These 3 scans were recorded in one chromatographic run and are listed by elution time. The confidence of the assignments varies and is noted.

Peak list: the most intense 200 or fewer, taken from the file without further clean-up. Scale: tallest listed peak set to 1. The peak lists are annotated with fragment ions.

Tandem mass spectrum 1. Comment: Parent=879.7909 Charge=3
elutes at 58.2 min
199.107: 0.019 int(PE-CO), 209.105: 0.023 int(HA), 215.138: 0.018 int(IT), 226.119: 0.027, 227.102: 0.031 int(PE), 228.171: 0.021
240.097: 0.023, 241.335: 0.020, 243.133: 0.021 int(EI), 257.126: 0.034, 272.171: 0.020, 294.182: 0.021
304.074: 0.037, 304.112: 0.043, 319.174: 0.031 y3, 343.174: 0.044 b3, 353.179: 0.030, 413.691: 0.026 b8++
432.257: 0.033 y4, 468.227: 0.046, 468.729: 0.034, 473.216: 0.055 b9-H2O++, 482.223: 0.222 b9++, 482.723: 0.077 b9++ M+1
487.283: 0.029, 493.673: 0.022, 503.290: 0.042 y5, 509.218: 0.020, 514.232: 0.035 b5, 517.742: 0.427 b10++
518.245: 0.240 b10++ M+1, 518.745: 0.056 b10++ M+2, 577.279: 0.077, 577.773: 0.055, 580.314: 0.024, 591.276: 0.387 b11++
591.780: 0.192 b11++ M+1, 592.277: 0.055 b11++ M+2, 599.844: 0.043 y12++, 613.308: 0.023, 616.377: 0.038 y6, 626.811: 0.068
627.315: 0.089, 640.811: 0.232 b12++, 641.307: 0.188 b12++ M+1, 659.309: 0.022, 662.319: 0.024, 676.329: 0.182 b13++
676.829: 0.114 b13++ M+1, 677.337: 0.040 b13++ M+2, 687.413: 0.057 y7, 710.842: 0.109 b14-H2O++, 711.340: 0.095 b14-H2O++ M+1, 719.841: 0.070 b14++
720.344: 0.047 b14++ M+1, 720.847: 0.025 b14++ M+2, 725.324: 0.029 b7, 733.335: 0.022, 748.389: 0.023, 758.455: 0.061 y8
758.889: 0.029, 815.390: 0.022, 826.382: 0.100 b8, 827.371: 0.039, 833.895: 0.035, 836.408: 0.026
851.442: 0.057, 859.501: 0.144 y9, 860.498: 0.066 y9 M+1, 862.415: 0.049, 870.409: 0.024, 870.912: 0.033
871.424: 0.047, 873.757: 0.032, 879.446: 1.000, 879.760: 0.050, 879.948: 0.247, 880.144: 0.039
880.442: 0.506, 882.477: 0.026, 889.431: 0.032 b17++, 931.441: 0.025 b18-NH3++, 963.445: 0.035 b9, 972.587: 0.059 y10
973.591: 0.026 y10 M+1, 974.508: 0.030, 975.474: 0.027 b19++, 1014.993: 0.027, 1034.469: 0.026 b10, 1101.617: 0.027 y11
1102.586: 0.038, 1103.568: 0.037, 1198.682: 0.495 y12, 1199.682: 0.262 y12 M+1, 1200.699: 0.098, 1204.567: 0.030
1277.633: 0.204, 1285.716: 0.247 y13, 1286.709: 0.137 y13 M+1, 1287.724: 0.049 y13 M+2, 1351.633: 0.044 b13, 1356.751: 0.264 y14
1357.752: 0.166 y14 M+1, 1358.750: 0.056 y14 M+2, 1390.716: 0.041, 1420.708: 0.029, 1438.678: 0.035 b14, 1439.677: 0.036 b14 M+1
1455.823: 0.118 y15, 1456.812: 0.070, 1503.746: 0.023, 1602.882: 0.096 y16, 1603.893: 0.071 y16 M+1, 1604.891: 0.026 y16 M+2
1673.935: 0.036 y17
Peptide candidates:
* RADGNPNTHAFVASPEITAAIAISGR selected as M+1, very high, 99%
Formula: C113H182N36O37
Share of listed intensity explained: 62%
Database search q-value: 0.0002

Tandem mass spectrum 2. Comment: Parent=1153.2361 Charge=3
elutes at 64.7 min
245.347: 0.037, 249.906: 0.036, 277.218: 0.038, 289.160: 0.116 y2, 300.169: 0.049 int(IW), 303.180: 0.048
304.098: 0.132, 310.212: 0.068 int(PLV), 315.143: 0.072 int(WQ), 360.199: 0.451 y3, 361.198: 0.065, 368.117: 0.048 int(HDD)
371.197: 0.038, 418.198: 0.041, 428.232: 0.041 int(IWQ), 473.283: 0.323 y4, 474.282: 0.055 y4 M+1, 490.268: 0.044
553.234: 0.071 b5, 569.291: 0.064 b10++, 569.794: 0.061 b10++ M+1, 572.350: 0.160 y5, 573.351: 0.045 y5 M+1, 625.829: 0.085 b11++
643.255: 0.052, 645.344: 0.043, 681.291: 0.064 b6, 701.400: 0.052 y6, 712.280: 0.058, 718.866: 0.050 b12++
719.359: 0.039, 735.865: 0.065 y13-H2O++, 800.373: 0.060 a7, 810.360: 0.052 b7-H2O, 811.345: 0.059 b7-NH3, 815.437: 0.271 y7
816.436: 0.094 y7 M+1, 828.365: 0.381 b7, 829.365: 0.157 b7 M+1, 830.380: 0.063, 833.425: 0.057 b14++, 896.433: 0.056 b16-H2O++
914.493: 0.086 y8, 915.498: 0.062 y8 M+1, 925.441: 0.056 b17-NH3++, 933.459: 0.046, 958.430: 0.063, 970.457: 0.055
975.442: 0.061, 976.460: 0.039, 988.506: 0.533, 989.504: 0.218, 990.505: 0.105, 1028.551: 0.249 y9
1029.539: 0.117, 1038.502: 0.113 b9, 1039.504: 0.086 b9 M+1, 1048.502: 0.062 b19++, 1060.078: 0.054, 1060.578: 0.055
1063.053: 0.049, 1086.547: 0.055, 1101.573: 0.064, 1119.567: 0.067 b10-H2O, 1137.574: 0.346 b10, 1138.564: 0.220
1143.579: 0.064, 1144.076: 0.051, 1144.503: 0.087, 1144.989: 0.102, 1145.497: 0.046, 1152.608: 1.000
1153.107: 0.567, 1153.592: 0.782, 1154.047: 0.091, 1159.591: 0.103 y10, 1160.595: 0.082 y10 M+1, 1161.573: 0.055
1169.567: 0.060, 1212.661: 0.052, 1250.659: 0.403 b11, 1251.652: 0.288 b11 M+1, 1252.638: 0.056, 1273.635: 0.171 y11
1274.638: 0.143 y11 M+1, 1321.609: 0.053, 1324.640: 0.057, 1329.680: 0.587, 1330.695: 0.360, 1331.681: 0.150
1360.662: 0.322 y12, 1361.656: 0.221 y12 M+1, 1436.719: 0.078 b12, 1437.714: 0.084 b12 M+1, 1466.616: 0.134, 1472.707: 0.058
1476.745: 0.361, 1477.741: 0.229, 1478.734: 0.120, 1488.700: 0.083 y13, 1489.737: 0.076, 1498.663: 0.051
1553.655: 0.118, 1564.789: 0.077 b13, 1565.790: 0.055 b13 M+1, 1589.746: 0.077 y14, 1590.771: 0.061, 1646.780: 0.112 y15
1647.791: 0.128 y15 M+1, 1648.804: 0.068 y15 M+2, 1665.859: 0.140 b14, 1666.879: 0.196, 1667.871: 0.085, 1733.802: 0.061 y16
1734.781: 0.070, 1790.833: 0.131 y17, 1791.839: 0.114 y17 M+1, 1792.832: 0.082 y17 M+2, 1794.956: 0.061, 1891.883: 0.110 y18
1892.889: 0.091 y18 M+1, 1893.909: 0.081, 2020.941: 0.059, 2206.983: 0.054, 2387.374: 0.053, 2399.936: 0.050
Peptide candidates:
* GKHDDQFPLVIWQTGSGTQSNMNVNEVIANR selected as M+2, very high, 99%
Formula: C148H231N45O49S
Share of listed intensity explained: 46%
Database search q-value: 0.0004

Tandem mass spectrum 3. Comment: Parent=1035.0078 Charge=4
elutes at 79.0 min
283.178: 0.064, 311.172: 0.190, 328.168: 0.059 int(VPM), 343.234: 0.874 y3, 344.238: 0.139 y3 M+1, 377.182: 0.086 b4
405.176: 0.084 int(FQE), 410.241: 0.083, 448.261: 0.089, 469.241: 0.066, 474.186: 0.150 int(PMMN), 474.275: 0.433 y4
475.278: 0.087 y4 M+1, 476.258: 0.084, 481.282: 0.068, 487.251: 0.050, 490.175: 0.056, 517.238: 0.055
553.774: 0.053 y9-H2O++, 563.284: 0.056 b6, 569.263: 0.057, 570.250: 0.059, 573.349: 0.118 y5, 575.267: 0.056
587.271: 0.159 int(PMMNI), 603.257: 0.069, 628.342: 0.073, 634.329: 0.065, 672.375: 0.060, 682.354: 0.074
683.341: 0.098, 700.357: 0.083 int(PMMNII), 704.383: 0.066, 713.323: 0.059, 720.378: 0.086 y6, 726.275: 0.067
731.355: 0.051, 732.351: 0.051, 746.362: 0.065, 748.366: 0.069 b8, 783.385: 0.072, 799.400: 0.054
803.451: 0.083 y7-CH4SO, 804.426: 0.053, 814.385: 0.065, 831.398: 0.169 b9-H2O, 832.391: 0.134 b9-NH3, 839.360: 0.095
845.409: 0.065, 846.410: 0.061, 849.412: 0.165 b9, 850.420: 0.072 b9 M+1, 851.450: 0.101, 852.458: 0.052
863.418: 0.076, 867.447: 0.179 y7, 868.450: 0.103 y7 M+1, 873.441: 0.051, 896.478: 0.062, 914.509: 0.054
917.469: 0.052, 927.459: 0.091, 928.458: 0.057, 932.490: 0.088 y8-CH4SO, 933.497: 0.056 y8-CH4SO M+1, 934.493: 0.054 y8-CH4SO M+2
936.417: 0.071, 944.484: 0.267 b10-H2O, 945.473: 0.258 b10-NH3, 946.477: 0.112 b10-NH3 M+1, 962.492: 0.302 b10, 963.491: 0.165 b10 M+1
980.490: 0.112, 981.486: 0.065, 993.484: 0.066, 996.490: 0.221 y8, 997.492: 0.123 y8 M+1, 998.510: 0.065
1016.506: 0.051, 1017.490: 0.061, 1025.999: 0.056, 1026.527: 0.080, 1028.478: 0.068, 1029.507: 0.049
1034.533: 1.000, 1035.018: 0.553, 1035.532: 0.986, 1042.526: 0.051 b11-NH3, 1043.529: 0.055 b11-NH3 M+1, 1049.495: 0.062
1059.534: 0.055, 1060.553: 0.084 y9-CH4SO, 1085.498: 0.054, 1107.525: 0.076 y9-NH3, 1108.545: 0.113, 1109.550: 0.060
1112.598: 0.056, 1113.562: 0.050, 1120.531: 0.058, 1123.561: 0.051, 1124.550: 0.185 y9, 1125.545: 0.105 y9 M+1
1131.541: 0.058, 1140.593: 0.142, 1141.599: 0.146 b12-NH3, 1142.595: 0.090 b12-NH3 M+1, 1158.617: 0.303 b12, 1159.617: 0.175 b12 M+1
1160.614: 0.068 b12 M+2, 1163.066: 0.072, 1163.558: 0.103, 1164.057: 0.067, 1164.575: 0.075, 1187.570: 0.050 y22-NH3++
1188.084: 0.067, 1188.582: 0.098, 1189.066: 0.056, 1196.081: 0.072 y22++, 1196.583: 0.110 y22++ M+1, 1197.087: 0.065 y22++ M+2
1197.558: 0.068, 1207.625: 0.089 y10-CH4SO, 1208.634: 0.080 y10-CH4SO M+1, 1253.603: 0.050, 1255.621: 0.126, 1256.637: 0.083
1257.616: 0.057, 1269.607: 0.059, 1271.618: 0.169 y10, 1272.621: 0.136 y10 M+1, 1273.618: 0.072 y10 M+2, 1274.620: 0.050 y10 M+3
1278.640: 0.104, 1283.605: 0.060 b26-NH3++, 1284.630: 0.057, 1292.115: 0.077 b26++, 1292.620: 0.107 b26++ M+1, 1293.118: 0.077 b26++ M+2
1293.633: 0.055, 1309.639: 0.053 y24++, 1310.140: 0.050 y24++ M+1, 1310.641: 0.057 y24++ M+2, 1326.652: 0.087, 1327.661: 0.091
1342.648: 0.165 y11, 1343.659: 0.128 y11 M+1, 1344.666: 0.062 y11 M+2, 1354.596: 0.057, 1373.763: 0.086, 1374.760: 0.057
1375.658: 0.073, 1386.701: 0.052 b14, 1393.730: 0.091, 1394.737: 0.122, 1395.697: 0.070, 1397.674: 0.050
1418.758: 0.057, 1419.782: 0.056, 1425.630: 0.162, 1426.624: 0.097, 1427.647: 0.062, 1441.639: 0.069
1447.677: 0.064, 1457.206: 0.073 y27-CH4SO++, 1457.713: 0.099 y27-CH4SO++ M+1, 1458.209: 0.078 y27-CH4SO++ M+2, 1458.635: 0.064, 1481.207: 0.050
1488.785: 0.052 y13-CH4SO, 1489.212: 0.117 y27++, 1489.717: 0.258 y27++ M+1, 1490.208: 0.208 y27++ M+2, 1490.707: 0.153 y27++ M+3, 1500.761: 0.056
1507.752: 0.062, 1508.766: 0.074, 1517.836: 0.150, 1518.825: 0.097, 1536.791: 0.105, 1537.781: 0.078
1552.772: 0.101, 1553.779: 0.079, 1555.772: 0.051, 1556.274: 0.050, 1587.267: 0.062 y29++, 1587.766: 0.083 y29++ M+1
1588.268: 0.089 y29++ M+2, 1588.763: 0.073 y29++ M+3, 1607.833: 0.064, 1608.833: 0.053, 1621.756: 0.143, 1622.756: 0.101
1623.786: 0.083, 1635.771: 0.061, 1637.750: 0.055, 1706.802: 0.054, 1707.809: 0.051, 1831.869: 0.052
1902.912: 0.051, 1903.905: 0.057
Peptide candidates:
* YVGGVSANTLPVPMMNIINGGSHSDAPIAFQEFM[Oxidation]VMPVK selected as M+2, low, 55%
* YVGGVSANTLPVPMM[Oxidation]NIINGGSHSDAPIAFQEFMVMPVK selected as M+2, very low, 15%
* YVGGVSANTLPVPM[Oxidation]MNIINGGSHSDAPIAFQEFMVMPVK selected as M+2, very low, 10%

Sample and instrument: The biological material was derived from Maribacter sp. MAR_2009_72. Recorded for this sample: strain: MAR_2009_72 (DSM 29384); material: cells; medium: HaHa_100V with 0.3 g/L casamino acids; treatment: galactose; dose: 2 g/L; time: harvest at OD600 0.25. Digestion: trypsin. Acquisition: HCD on Q Exactive HF.